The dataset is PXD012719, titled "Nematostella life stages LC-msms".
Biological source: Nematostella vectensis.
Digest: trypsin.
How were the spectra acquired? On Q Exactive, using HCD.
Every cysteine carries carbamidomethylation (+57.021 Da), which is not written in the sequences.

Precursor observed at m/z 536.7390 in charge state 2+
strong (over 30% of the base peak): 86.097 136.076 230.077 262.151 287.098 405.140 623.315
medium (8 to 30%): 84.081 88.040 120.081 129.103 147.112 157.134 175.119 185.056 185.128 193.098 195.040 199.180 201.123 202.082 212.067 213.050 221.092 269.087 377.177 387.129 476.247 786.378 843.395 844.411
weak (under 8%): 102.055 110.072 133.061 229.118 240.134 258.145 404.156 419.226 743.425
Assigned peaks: y1+ +R (175.119) | y2+ +S (262.151) | y3+ +D (377.177) | y4+ +V (476.247) | y5+ +F (623.315) | y6+ +Y (786.378) | y7+ +G (843.395) | b2+ +DN (230.077) | b3+ +G (287.098) | b2-H2O+ (212.067) | b2-NH3+ (213.050) | b3-H2O+ (269.087) | a1+ (88.040) | a2+ (202.082) | int GY-CO (193.098) | int GY (221.092) | immonium F (120.081) | immonium Y (136.076)
First choice: DNGYFVDSR [99%]
Calculated monoisotopic mass: 1071.4621 Da | Precursor error: +1.2 ppm | Explained intensity: 62% | Cleavages seen: 7 of 8 | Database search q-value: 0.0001 | Precursor neutral mass: 1071.463 Da | Residues whose order the peaks leave open: D1-N2